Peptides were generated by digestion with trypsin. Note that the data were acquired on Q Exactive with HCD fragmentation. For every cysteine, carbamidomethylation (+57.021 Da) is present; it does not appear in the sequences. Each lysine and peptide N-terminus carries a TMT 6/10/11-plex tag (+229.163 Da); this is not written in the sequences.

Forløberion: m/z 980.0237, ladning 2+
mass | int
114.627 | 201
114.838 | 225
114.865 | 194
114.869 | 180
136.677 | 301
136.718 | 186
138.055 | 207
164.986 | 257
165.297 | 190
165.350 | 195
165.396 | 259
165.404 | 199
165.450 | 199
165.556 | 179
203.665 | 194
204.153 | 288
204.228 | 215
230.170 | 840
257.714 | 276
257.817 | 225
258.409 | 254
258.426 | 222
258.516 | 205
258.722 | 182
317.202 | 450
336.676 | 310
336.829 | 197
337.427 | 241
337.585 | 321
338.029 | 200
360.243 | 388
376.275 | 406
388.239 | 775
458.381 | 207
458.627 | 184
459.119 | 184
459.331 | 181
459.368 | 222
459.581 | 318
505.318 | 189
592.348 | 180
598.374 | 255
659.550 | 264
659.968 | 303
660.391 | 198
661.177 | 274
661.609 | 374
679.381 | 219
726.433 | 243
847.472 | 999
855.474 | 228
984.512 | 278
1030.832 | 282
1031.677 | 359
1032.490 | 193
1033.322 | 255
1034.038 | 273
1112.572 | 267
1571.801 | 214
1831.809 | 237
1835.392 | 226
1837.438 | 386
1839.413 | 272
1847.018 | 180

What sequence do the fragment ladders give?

Precursor record: m/z 980.0237 | charge 2+ | neutral mass 1958.033 Da.

The y-ion series, read from the C-terminus, with a start of 19.018 (water plus a proton):
y1 376.275: +357.257 = K(+229.16)
y2 505.318: +129.043 = E
y3 592.348: +87.030 = S
y4 679.381: +87.033 = S
y6 847.472: +168.091 = maybe A + P; order not shown
y 1571.801: +724.329 = a gap, not read here
Last y ion to whole peptide (MH+): 387.24 = maybe A + S, or G + T, after taking off the terminal +229.16; order not shown

b ions in order from the N-terminus, measured from a proton (1.007):
b1 317.202: +316.195 = S with the terminal +229.16
b2 388.239: +71.037 = A
b4 598.374: +210.135 = maybe L/I + P; order not shown
b5 726.433: +128.059 = Q
b6 855.474: +129.041 = E
b7 984.512: +129.038 = E
b8 1112.572: +128.060 = Q

These steps get as far as SA[gap 210.135]QEEQ[gap 168.091]SSEK, leaving the gaps open.

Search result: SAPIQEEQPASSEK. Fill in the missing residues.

- PI: calculated 210.137, observed 210.135
- PA: calculated 168.090, observed 168.091
Its calculated mass is 1958.036 Da, and the precursor gives 1958.033.

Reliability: near certain, 99%
Ion assignments: 376.28 y1, 505.32 y2, 592.35 y3, 679.38 y4, 847.47 y6, 1571.80 y12, 317.20 b1, 388.24 b2, 598.37 b4, 726.43 b5, 855.47 b6, 984.51 b7, 1112.57 b8, 360.24 a2, 230.17 whole tag